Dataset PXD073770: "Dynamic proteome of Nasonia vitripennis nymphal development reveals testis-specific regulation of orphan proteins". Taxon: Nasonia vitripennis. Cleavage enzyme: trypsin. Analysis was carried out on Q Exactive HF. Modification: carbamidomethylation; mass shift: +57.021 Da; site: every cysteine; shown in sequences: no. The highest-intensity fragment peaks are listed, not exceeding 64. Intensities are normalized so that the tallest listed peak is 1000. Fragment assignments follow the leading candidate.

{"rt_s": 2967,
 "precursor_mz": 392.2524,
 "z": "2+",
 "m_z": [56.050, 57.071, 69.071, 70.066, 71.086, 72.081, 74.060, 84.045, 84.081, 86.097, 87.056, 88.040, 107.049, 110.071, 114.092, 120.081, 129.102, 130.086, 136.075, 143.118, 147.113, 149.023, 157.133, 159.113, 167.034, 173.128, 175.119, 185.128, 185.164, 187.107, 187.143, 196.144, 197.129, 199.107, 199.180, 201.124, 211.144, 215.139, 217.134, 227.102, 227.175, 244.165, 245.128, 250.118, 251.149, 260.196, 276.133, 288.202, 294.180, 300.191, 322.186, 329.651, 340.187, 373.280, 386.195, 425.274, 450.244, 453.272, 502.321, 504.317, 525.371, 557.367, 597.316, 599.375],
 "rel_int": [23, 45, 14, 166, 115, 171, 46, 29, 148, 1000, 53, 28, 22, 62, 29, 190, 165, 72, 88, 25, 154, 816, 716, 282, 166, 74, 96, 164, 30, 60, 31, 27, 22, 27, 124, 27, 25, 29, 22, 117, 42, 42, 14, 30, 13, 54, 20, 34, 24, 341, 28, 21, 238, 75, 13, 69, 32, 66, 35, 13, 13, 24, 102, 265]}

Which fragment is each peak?
70.066 -> imm. P, 84.045 -> imm. E-H2O, 84.081 -> imm. K-NH3, 86.097 -> imm. L/I, 129.102 -> y1-H2O, 130.086 -> y1-NH3, 147.113 -> y1, 157.133 -> a2, 185.128 -> b2, 199.107 -> PE-CO internal, 199.180 -> LI-CO internal, 211.144 -> IP internal, 227.102 -> PE internal, 227.175 -> LI internal, 260.196 -> y2, 300.191 -> y5^2, 340.187 -> IPE internal, 373.280 -> y3, 453.272 -> IPEL internal, 502.321 -> y4, 599.375 -> y5

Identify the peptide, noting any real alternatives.
  AIPELIK | probable

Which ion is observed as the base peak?
That peak, m/z 86.097, is imm. L/I: the immonium ion of leucine or isoleucine.

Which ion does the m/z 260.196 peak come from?
Peak m/z 260.196 -> y2: the last 2 residues (IK), charge 1+.

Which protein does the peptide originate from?
Armadillo segment polarity protein (100119214, A0A7M7QX19), residues 169 to 175.

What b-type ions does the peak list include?
b2.